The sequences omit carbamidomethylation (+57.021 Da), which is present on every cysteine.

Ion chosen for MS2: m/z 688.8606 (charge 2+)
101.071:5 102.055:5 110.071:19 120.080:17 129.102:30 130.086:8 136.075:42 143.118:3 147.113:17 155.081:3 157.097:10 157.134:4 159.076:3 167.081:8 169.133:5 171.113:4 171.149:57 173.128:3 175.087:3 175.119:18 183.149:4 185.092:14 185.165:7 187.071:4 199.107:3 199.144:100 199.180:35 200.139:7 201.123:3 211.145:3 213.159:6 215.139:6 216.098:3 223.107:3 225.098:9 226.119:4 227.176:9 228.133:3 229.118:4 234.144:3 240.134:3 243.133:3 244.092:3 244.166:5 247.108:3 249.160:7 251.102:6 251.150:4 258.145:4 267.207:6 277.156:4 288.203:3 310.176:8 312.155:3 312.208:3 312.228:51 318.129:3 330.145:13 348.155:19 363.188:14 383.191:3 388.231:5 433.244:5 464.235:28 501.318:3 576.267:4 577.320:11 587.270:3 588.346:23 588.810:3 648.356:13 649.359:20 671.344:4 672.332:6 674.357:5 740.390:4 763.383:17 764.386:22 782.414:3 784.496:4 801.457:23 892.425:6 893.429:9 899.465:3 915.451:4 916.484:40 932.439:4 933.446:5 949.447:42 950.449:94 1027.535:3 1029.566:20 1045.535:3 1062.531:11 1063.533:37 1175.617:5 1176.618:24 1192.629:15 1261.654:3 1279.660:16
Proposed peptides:
* PSYIDNVSLNVR | 99%
PTMs: none
Calculated mass: 1375.7096 Da
Error: -2.1 ppm
Explained intensity: 23%
Backbone bonds with an ion: 9 of 11
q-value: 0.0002
Neutral mass: 1375.707 Da
Assignments: 136.08 is Imm-Y; 157.10 is a2+; 167.08 is b2-H2O+; 175.12 is y1+; 185.09 is b2+; 330.15 is b3-H2O+; 348.16 is b3+; 388.23 is y3+; 501.32 is y4+; 576.27 is b5+; 588.35 is y5+; 801.46 is y7+; 899.47 is y8-NH3+; 916.48 is y8+; 1029.57 is y9+; 1192.63 is y10+; 1261.65 is y11-H2O+; 1279.66 is y11+

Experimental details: This sample is of Prevotella intermedia ATCC 25611 = DSM 20706 origin. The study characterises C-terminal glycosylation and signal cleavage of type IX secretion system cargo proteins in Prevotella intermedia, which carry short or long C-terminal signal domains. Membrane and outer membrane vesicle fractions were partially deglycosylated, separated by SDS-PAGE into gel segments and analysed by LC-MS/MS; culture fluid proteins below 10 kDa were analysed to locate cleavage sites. Conditions of this sample: strain: ATCC 25611; medium: brain-heart infusion and tryptic soy broth with hemin, vitamin K and cysteine; time: 24 h growth. The peptides result from digestion with trypsin. Measured on Orbitrap Fusion Lumos.